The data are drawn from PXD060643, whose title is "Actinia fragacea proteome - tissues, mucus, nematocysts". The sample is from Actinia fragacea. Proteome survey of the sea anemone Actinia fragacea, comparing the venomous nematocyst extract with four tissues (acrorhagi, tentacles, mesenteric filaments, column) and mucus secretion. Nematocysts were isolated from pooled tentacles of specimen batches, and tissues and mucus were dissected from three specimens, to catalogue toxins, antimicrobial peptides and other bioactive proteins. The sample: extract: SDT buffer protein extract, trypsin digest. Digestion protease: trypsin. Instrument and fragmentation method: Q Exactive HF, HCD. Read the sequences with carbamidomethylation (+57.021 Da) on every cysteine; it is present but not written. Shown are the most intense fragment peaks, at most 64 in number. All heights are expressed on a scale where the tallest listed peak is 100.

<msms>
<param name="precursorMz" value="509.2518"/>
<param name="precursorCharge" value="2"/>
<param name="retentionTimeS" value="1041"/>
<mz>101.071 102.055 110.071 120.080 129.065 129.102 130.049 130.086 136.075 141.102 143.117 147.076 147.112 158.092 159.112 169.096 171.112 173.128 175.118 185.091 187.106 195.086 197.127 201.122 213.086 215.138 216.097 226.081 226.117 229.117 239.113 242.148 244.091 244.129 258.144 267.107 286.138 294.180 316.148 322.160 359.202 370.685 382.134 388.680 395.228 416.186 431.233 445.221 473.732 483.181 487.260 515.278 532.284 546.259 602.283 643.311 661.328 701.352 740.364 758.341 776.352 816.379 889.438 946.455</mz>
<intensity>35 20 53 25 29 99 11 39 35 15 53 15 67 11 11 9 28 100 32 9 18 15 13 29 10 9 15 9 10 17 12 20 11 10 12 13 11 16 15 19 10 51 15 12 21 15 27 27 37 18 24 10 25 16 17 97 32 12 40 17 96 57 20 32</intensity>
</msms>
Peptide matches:
1. AGLDEHTFK [near certain]
Explained intensity: 61%
Bond coverage: 8 of 8
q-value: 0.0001
Protein match: Guanylate cyclase (LOC116296150, A0A6P8HXB2)
Protein positions: 1059-1067
Measured neutral mass: 1016.489 Da
Specificity: one end was not made by the enzyme
What each peak is: a2 (101.071); immonium E (102.055); immonium H (110.071); immonium F (120.080); b2 (129.065); y1-H2O (129.102); y1-NH3 (130.086); internal GL-CO (143.117); y1 (147.112); internal GL (171.112); internal LD-CO (201.122); internal LD (229.117); internal HT (239.113); b3 (242.148); internal EH (267.107); internal GLD (286.138); y2 (294.180); y5-H2O++ (322.160); internal DEH (382.134); y6++ (388.680); y3 (395.228); y7++ (445.221); y8++ (473.732); internal DEHT (483.181); y4 (532.284); y5-H2O (643.311); y5 (661.328); y6-H2O (758.341); y6 (776.352); y7 (889.438); y8 (946.455)